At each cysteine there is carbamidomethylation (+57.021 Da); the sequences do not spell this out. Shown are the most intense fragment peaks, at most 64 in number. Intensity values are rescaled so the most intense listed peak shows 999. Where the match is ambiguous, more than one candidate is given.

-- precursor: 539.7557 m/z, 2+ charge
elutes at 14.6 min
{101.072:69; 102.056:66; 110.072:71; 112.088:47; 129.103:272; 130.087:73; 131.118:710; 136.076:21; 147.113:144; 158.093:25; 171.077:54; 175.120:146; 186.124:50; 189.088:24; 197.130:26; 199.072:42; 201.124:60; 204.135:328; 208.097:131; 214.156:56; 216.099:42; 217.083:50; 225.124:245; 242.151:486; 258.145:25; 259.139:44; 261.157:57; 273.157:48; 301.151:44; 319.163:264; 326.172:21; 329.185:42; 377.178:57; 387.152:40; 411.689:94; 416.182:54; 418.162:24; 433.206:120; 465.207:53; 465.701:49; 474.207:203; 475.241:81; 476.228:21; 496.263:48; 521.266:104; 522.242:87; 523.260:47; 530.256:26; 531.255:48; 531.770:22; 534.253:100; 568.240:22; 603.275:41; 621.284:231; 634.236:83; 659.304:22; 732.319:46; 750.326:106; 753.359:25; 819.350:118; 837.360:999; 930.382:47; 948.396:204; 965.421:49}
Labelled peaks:
m/z 147.113: y1+
m/z 204.135: y2+
m/z 319.163: y3+
m/z 433.206: y4+
m/z 534.253: y5+
m/z 621.284: y6+
m/z 750.326: y7+
m/z 837.360: y8+
m/z 965.421: y9+
m/z 242.151: b2+
m/z 329.185: b3+
m/z 129.103: y1-H2O+
m/z 130.087: y1-NH3+
m/z 186.124: y2-H2O+
m/z 301.151: y3-H2O+
m/z 416.182: y4-NH3+
m/z 603.275: y6-H2O+
m/z 732.319: y7-H2O+
m/z 819.350: y8-H2O+
m/z 948.396: y9-NH3+
m/z 474.207: y9-H2O++
m/z 225.124: b2-NH3+
m/z 214.156: a2+
m/z 171.077: int ST-H2O
m/z 189.088: int ST
m/z 199.072: int SE-H2O
m/z 216.099: int QS
m/z 217.083: int SE
m/z 101.072: imm Q
m/z 102.056: imm E
Potential peptides: {"LQSESTNN(+0.98)GK": "secure, 98%"}
Matched intensity: 66% | From protein: Exosome RNA helicase MTR4 (MTREX, P42285) | Position in protein: 52-61 | Stretches of unproven order: none

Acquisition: The biological material was derived from Homo sapiens. Experimental condition: material: cell line; strain: IGROV1. Protease for the digest: trypsin. Note that fragmentation was by HCD.